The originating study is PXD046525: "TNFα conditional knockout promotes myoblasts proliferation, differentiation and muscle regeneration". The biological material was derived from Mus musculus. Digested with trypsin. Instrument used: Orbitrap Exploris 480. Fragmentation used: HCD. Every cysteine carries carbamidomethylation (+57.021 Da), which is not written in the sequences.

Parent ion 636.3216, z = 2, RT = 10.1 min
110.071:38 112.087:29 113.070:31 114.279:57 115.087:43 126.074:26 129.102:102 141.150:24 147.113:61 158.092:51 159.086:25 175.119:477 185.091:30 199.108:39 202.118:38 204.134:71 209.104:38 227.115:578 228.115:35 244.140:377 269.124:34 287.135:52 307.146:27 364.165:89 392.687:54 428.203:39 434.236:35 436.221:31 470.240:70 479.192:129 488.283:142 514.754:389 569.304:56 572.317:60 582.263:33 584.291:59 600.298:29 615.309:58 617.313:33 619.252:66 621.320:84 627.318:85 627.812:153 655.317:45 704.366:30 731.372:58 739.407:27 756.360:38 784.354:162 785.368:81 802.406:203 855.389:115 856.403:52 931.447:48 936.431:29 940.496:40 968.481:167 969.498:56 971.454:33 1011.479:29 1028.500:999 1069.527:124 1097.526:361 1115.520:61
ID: SRPEANEALER, firm
Modifications: none; Formula: C51H86N18O20; Theoretical neutral mass: 1270.6266 Da; Mass error: +1.6 ppm; Backbone bonds with an ion: 9 of 10; Source protein: Chloride intracellular channel protein 4 (Clic4, Q9QYB1); Residues: 132-142; Measured neutral mass: 1270.629 Da; Residues whose order the peaks leave open: S1-R2
Identified fragments: 112.087 = immonium R-NH3; 158.092 = y1-NH3; 175.119 = y1; 227.115 = b2-NH3; 244.140 = b2; 287.135 = y2-NH3; 392.687 = b7 2+; 428.203 = b8 2+; 470.240 = b4; 488.283 = y4; 514.754 = y9 2+; 584.291 = y10-NH3 2+; 600.298 = y5-NH3; 627.318 = prec-H2O 2+; 627.812 = prec-NH3 2+; 655.317 = b6; 731.372 = y6; 756.360 = a7; 784.354 = b7; 785.368 = y7-NH3; 802.406 = y7; 855.389 = b8; 931.447 = y8; 968.481 = b9; 1011.479 = y9-NH3; 1028.500 = y9; 1069.527 = a10; 1097.526 = b10